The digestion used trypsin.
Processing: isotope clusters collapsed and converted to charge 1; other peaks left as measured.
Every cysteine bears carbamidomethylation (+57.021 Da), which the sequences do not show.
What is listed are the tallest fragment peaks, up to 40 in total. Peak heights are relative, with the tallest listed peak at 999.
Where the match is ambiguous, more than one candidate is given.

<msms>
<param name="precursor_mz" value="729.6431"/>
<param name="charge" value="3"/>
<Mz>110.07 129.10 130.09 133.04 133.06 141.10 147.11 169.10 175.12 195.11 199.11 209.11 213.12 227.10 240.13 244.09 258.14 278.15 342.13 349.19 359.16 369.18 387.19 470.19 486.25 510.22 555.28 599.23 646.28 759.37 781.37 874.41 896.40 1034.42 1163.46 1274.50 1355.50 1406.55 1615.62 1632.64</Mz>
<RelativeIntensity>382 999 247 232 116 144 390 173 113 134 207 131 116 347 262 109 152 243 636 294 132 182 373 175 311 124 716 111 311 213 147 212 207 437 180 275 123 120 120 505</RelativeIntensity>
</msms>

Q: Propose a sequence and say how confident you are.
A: KEEPAPEDQECDLCHAMK (99%)

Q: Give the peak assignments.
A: 110.07 [imm(H)], 129.10 [y1-H2O], 130.09 [y1-NH3], 133.04 [imm(C(cam))], 141.10 [internal-PA-CO], 147.11 [y1], 169.10 [internal-PA], 199.11 [internal-EP-CO], 209.11 [internal-HA], 227.10 [internal-EP], 240.13 [b2-H2O], 244.09 [internal-DQ], 258.14 [b2], 278.15 [y2], 342.13 [internal-PED], 349.19 [y3], 369.18 [b3-H2O], 387.19 [b3], 470.19 [internal-PEDQ], 486.25 [y4], 510.22 [internal-PAPED], 555.28 [b5], 599.23 [internal-PEDQE], 646.28 [y5], 759.37 [y6], 781.37 [b7], 896.40 [b8], 1034.42 [y8], 1163.46 [y9], 1274.50 [y10-NH3], 1406.55 [y11], 1615.62 [y13-NH3], 1632.64 [y13]

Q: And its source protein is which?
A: DNA repair and recombination protein RAD54-like (SFRICE_007831, A0A2H1VXF0, Spodoptera frugiperda), residues 260 to 277; number of other genes with the same peptide: 1.

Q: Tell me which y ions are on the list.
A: y1, y2, y3, y4, y5, y6, y8, y9, y11 and y13.